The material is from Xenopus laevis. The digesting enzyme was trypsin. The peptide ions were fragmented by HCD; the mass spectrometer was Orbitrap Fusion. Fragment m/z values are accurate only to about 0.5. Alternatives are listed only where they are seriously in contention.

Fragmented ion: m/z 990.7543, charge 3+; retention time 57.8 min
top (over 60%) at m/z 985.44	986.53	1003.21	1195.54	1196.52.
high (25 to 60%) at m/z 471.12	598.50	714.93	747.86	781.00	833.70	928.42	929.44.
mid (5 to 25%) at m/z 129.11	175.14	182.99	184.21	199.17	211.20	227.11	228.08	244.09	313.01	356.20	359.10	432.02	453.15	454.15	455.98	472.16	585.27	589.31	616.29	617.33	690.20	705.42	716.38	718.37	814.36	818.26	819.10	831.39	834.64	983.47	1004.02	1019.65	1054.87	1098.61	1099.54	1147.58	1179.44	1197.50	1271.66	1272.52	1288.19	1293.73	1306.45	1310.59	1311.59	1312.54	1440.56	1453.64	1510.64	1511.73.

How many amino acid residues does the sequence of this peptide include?
Number of residues: 27.

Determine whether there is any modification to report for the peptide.
No, none to report.

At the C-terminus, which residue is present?
R, arginine.

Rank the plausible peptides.
#1 TDSGVETQNSDGNPEEDPLGPNTYYDR - 99%

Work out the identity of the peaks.
- y1 +R, 175.14
- y3 +YD, 453.15
- y3++, 227.11
- y4 +Y, 616.29
- y5++ +T, 359.10
- y6 +N, 831.39
- y7 +P, 928.42
- y8 +G, 985.44
- y9 +L, 1098.61
- y10 +P, 1195.54
- y10++, 598.50
- y11 +D, 1310.59
- y14++ +PEE, 833.70
- b6, 589.31
- b7 +T, 690.20
- b8 +Q, 818.26
- y6-NH3, 814.36
- y7 isotope, 929.44
- y9 isotope, 1099.54
- y10 isotope, 1196.52
- y11 isotope, 1311.59

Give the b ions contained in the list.
b6, b7 and b8.